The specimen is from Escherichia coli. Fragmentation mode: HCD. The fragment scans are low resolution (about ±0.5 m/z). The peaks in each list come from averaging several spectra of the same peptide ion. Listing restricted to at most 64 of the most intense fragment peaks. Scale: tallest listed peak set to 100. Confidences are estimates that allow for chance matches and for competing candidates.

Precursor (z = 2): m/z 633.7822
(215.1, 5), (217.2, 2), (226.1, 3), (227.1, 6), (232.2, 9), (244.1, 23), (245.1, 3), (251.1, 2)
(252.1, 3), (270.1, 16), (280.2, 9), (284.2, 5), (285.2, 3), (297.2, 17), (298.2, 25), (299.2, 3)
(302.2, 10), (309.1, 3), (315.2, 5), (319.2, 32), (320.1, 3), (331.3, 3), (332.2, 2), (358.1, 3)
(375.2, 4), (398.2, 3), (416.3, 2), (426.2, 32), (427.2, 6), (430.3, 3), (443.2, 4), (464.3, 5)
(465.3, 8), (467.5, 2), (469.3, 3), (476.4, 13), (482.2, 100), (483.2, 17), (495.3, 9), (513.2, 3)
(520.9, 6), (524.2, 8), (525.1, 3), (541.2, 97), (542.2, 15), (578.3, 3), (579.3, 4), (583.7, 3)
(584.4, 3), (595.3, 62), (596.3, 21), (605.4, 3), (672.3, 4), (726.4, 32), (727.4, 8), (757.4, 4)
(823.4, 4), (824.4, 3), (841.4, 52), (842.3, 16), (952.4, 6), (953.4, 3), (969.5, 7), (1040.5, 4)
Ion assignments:
mz,ion
215.1,y2-NH3+
232.2,y2+
270.1,a2+
280.2,b2-H2O+
298.2,b2+ or y5++
302.2,y3-NH3+
319.2,y3+
398.2,a3+
426.2,b3+
427.2,b3+ iso1
464.3,y4-H2O+
465.3,y4-NH3+
476.4,y8-H2O++
482.2,y4+
483.2,y4+ iso1
513.2,a4+
524.2,b4-NH3+
525.1,b4-NH3+ iso1
541.2,b4+
542.2,b4+ iso1
595.3,y5+
596.3,y5+ iso1
672.3,b5+
726.4,y6+
727.4,y6+ iso1
757.4,a6+
823.4,y7-H2O+
841.4,y7+
842.3,y7+ iso1
952.4,y8-NH3+
953.4,y8-NH3+ iso1
969.5,y8+
Top candidate: Q[Gln->pyro-Glu]WQDMIYSGR (0.99)
PTMs: cyclisation to pyroglutamate on Q1 | Calculated monoisotopic mass: 1265.5499 Da | Cleavages seen: 7 of 9 | Protein's organism: Escherichia coli | Order not shown by the fragments: Q1-W2, G9-R10